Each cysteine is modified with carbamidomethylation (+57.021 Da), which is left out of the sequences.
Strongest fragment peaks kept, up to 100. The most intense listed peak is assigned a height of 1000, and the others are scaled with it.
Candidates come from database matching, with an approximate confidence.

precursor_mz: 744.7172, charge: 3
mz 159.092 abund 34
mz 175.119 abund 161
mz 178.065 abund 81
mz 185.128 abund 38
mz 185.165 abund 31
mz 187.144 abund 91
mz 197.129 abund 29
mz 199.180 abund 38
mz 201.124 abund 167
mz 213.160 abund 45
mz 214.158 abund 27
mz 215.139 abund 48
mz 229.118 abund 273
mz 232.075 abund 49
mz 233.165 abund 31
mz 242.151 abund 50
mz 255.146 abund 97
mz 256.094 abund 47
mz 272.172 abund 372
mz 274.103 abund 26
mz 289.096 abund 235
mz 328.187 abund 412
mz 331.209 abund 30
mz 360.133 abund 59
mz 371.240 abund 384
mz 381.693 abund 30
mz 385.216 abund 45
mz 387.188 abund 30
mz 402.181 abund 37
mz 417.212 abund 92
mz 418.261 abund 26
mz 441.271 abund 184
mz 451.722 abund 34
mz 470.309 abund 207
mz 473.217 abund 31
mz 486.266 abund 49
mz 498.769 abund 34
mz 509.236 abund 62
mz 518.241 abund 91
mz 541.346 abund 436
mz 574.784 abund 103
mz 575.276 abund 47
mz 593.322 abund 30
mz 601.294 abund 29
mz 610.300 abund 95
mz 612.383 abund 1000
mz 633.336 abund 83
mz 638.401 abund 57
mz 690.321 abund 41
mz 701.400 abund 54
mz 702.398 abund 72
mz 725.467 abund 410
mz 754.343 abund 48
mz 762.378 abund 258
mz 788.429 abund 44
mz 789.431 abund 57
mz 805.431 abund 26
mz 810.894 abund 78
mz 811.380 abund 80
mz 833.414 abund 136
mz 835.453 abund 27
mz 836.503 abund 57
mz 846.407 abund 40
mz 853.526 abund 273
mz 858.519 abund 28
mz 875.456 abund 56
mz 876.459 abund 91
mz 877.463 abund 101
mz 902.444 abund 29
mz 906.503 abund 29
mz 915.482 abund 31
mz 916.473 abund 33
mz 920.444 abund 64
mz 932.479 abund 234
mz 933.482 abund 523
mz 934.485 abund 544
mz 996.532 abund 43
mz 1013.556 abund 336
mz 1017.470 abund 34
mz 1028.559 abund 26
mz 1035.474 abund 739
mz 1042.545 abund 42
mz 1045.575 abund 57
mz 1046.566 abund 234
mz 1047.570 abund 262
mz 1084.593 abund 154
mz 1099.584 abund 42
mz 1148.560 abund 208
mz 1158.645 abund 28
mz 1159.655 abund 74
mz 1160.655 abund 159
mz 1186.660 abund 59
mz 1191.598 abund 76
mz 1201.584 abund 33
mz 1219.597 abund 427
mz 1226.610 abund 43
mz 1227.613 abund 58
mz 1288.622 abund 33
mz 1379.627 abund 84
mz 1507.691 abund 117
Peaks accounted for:
mz,ion
175.119,y1
185.128,int(LA)
197.129,int(VP)
232.075,int(AC)
242.151,int(QI)
255.146,y2-NH3
256.094,int(ASD-H2O)
272.172,y2
274.103,int(ASD)
289.096,int(CQ)
360.133,int(ACQ)
371.240,y3
381.693,b6++
385.216,b3
387.188,int(ASDL)
402.181,int(CQI)
417.212,b7++
451.722,b8-H2O++
470.309,y4
473.217,int(LACQ)
486.266,b4
498.769,y9-NH3++
509.236,b9-H2O++
518.241,b9++
541.346,y5
574.784,b10++
601.294,b11-H2O++
610.300,b11++
612.383,y6
633.336,b5
690.321,b12++
725.467,y7
754.343,b13++
762.378,b6
810.894,b14++
833.414,b7
836.503,y8-NH3
846.407,b15++
853.526,y8
902.444,b8-H2O
920.444,b8
996.532,y9-NH3
1013.556,y9
1017.470,b9-H2O
1035.474,b9
1084.593,y10
1148.560,b10
1191.598,a11
1201.584,b11-H2O
1219.597,b11
1379.627,b12
1507.691,b13
Hits:
1. RIDTFEASDLACQIAAVVPR (99%)
Formula: C96H158N28O31S | Precursor error: -3.2 ppm | Matched intensity: 62% | Cleavages seen: 17 of 19 | From protein: 3-oxoacyl-[acyl-carrier-protein] synthase 2 (fabF, A0ABX6EIP6) | Position in protein: 35-54 | Measured neutral mass: 2231.130 Da | Order not fixed by the main ion series: R1-D3
Likely also present: DIVLIGSSGAELGVR, 2+, precursor 743.42. Ions: b2 229.118, b3 328.187, y3 331.209, b4 441.271, y8 788.429, y9 875.456, y10 932.479, b11 1042.545, y12 1158.645

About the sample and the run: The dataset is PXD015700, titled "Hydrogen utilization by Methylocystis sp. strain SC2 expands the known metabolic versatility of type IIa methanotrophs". The sample was prepared from Methylocystis hydrogenophila. The sample: strain: SC2; material: cells. enzyme=trypsin. The data come from Q Exactive.